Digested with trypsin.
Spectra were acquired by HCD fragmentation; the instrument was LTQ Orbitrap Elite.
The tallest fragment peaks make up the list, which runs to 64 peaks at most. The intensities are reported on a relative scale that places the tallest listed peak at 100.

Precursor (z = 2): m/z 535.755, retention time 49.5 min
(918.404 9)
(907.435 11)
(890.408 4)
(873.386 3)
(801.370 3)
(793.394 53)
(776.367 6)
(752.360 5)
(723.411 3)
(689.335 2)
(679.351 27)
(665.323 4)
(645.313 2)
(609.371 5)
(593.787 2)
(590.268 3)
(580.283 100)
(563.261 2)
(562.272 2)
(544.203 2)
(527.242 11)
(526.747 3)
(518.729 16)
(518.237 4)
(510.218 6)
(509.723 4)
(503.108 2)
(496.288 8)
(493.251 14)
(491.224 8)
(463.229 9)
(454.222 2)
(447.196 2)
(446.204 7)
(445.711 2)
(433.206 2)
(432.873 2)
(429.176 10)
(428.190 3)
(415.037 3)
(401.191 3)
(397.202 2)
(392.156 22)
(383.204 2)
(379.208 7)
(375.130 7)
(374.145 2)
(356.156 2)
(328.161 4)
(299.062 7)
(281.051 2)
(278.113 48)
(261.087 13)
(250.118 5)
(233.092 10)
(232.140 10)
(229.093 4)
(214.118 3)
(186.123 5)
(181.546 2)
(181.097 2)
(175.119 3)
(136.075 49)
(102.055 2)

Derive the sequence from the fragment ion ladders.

Precursor record: m/z 535.755 | charge 2+ | neutral mass 1069.495 Da.

The y ions, taken from the C-terminus, build up from water plus a proton (19.018):
y1 175.119: +156.101 = R
y2 232.140: +57.021 = G
y3 379.208: +147.068 = F
y4 493.251: +114.043 = N
y5 580.283: +87.032 = S
y6 679.351: +99.068 = V
y7 793.394: +114.043 = N
y8 907.435: +114.041 = N
From the end of the y ladder to the whole peptide (MH+): 163.07 = Y

b fragments, read from the N-terminus, starting with one proton (1.007):
b2 278.113: +277.106 = a gap that could be N + Y
b3 392.156: +114.043 = N
b4 491.224: +99.068 = V

The matched peptide is YNNVSNFGR, calculated mass 1069.494 Da.

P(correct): 0.99
Matched peaks: y5 at 580.283, y7 at 793.394, Y immonium at 136.075, b2 at 278.113, y6 at 679.351, b3 at 392.156, y4 at 493.251, b2-NH3 at 261.087, y8 at 907.435, p-NH3^2 at 527.242, y2 at 232.140, a4 at 463.229, b4 at 491.224, y3 at 379.208, b3-NH3 at 375.130, y7-NH3 at 776.367, internal-NV-CO at 186.123, a2 at 250.118, internal-NN at 229.093, y8-NH3 at 890.408, internal-NNV at 328.161, y1 at 175.119, p-H2O^2 at 526.747, internal-NV at 214.118, y8-NH3^2 at 445.711, y8^2 at 454.222, y5-H2O at 562.272, y5-NH3 at 563.261, b3-H2O at 374.145, y7^2 at 397.202